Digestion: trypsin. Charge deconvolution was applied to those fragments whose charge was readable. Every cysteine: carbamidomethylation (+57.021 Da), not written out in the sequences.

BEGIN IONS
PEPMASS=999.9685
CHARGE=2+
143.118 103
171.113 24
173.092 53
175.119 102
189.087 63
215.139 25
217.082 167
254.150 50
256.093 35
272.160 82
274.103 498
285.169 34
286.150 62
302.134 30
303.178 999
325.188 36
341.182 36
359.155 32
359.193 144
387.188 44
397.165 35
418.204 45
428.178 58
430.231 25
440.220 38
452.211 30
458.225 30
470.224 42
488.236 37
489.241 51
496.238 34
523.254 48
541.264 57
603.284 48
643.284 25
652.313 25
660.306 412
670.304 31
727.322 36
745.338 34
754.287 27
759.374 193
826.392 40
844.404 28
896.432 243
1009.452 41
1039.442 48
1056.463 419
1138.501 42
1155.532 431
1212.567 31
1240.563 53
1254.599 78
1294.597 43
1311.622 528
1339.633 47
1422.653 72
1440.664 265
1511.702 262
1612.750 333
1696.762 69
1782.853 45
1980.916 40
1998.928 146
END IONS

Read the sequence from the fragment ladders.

With m/z 999.9685 and charge 2+, the precursor has a neutral mass of 1997.922 Da.

y series, C-terminal residue first, counted from water plus a proton (19.018):
y1 175.119: +156.101 = R
y2 303.178: +128.059 = Q
y3 418.204: +115.026 = D
y4 489.241: +71.037 = A
y5 603.284: +114.043 = N
y6 660.306: +57.022 = G
y7 759.374: +99.068 = V
y8 896.432: +137.058 = H
y9 1056.463: +160.031 = C(+57.02)
y10 1155.532: +99.069 = V
y11 1254.599: +99.067 = V
y12 1311.622: +57.023 = G
y13 1440.664: +129.042 = E
y14 1511.702: +71.038 = A
y15 1612.750: +101.048 = T
y17 1782.853: +170.103 = a gap consistent with A + V, or G + L/I
From the final y ion to the whole peptide (MH+): 216.08 = a gap consistent with D + T, or E + S

With a proton (1.007) as the starting point, the b ladder from the N-terminus reads:
b2 217.082: +216.075 = a gap consistent with D + T, or E + S
b3 274.103: +57.021 = G
b4 387.188: +113.085 = L/I
b5 488.236: +101.048 = T
b 745.338: +257.102 = a gap consistent with A + W, or C(+57.02) + P, or E + Q
b 844.404: +99.066 = V
b 1240.563: +396.159 = a gap of unknown composition
b 1339.633: +99.070 = V
b 1696.762: +357.129 = a gap of unknown composition
MH+ - H2O - last b ion: 284.16 = a gap consistent with Q + R

Combined: (216.075 Da)GLTAEGVVCHVGNADQR. These steps give only the mass of each gap. Each L may be isoleucine.

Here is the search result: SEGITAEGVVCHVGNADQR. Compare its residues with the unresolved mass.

- SE: calculated 216.075, observed 216.075
Calculated mass 1997.923 Da; observed 1997.922 Da.

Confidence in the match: 99%
Ion assignments: 175.119: y1 +R, 303.178: y2 +Q, 418.204: y3 +D, 489.241: y4 +A, 603.284: y5 +N, 660.306: y6 +G, 759.374: y7 +V, 896.432: y8 +H, 1056.463: y9 +C, 1155.532: y10 +V, 1254.599: y11 +V, 1311.622: y12 +G, 1440.664: y13 +E, 1511.702: y14 +A, 1612.750: y15 +T, 1782.853: y17 +GI, 217.082: b2 +SE, 274.103: b3 +G, 387.188: b4 +I, 488.236: b5 +T, 745.338: b8 +AEG, 844.404: b9 +V, 1240.563: b12 +VCH, 1339.633: b13 +V, 1696.762: b17, 285.169: y2-H2O, 286.150: y2-NH3, 643.284: y6-NH3, 1039.442: y9-NH3, 1138.501: y10-NH3, 1294.597: y12-NH3, 1422.653: y13-H2O, 256.093: b3-H2O, 470.224: b5-H2O, 541.264: b6-H2O, 670.304: b7-H2O, 727.322: b8-H2O, 826.392: b9-H2O, 189.087: a2, 359.193: a4, 1212.567: a12, 1998.928: p, 143.118: int GI-CO, 171.113: int GI, 173.092: int TA, 215.139: int IT, 254.150: int GIT-H2O, 272.160: int GIT, 302.134: int TAE, 359.155: int TAEG, 397.165: int VCH